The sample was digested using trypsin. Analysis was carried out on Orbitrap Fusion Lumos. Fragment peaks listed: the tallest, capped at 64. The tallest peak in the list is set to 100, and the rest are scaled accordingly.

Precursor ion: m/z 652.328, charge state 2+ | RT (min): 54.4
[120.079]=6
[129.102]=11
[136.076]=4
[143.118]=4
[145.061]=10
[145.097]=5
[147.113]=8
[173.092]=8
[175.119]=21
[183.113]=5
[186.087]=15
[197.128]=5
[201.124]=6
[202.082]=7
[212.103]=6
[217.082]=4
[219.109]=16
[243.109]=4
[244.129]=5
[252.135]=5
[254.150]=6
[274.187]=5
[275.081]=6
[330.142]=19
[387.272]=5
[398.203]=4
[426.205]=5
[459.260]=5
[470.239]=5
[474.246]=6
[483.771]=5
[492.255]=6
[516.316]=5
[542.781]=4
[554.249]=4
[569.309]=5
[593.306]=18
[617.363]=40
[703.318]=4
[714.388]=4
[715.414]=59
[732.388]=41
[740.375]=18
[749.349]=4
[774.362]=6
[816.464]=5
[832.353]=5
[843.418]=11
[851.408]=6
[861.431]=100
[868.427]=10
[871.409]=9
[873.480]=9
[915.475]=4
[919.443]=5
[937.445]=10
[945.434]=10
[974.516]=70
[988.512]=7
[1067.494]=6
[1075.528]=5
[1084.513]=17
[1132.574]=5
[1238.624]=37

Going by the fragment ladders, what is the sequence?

The precursor at m/z 652.328, charge 2+, has a neutral mass of 1302.641 Da.

With water plus a proton (19.018) as the starting point, the y ladder from the C-terminus reads:
y1 175.119: +156.101 = R
y2 274.187: +99.068 = V
y3 387.272: +113.085 = L/I
y4 516.316: +129.044 = E
y5 617.363: +101.047 = T
y6 732.388: +115.025 = D
y7 861.431: +129.043 = E
y8 974.516: +113.085 = L/I
Gap from the last y ion to MH+: 329.13 = a gap that this step does not resolve

Start at 1.007 (a proton) and follow the b series from the N-terminus:
b2 145.061: +144.054 = a mass that would fit G + S
b3 202.082: +57.021 = G
b4 330.142: +128.060 = Q

So far the sequence reads <144.054>GQLEDTELVR, with masses in place of the unread parts. Each L may be isoleucine.

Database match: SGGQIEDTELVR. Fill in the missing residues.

The gap of 144.054 is SG, calculated 144.053.
Total: 1302.642 Da calculated, 1302.641 Da from the precursor.

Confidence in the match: firm
Peaks accounted for: 145.061 is b2, 175.119 is y1, 186.087 is int GQ, 202.082 is b3, 217.082 is int DT, 243.109 is int GGQ, 274.187 is y2, 330.142 is b4, 387.272 is y3, 516.316 is y4, 542.781 is y9-H2O++, 617.363 is y5, 732.388 is y6, 843.418 is y7-H2O, 861.431 is y7, 974.516 is y8
Likely also present: ATGSDGTPPGFAVK [z=2] - 147.113 is y1, 173.092 is b2, 715.414 is y7, 816.464 is y8, 873.480 is y9, 988.512 is y10